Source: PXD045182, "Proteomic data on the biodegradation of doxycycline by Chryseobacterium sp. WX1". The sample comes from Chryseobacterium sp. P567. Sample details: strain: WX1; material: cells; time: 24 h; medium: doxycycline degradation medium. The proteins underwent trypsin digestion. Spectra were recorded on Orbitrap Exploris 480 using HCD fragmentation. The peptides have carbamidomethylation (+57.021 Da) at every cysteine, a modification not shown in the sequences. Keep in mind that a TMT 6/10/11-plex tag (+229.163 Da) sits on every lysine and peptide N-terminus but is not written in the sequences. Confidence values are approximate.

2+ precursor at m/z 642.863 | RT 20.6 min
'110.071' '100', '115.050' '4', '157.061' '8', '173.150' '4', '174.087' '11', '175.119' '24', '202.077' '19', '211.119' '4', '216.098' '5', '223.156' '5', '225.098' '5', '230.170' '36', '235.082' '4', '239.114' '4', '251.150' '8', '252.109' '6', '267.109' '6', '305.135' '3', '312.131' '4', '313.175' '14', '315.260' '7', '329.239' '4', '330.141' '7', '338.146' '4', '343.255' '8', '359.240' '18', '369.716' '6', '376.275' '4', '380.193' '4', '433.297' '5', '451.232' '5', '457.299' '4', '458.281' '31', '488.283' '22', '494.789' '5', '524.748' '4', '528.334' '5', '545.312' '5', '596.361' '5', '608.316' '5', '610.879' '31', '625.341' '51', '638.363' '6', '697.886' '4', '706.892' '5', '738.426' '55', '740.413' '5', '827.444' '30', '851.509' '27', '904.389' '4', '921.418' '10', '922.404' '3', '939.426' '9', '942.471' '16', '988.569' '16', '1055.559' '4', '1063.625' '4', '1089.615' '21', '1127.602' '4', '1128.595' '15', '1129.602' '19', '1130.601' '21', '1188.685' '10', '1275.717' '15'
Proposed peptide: IN[Deamidated]SGSYGK [80%]
Measured neutral mass: 1283.711 Da
Fragment assignments: 376.275 = y(1); 433.297 = y(2); 596.361 = y(3); 740.413 = y(5); 827.444 = y(6); 942.471 = y(7); 343.255 = b(1); 458.281 = b(2); 545.312 = b(3); 315.260 = a(1); 230.170 = intact tag